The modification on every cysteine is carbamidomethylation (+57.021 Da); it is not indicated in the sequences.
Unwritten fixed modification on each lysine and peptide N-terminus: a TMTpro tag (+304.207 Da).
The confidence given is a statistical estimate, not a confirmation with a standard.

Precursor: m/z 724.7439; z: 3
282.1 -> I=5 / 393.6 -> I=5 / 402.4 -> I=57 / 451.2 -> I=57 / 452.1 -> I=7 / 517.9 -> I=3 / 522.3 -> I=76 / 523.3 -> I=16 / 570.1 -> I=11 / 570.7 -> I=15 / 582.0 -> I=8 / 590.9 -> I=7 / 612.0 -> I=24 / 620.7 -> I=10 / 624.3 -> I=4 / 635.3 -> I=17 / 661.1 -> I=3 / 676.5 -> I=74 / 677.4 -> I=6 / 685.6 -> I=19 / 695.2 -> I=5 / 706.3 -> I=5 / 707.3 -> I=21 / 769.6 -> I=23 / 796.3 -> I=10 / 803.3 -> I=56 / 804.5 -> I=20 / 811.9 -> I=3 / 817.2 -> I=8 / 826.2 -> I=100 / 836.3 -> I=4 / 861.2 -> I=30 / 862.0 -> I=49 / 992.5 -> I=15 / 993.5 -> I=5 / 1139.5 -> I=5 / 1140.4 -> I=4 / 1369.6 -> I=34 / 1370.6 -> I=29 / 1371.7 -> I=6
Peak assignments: y5++ = 402.4; y1+ = 451.2; y1+ isotope = 452.1; y2+ = 522.3; y2+ isotope = 523.3; b8++ = 570.7; y8++ = 590.9; b9-H2O++ = 612.0; b9++ = 620.7; b3+ = 624.3; y3+ = 635.3; b10-H2O++ = 676.5; b10++ = 685.6; y4+ = 706.3; b12++ = 769.6; b5+ = 796.3; y5+ = 803.3; y5+ isotope = 804.5; b13-H2O++ = 817.2; b13++ = 826.2; b14++ = 861.2; b7+ = 992.5; b7+ isotope = 993.5; b8+ = 1139.5; b8+ isotope = 1140.4; b10+ = 1369.6; b10+ isotope = 1370.6
Top hit: YGVGDPVFTEPAIAK (prob. 0.99)
Elemental formula: C89[13C]14H160N18[15N]4O28
Calculated monoisotopic mass: 2171.2124 Da
Error: -1.1 ppm
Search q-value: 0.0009
From protein: Titin (TTN, Q8WZ42)
Residues the ladder does not order: Y1-V3, G4-D5, P6-V7

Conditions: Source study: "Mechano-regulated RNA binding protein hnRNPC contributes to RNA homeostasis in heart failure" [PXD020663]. Material from Homo sapiens was analysed. Enzyme used for proteolysis: trypsin. Fragmentation was carried out by CID, with Orbitrap Fusion Lumos as the instrument. MS2 resolution: low (0.5 m/z tolerance).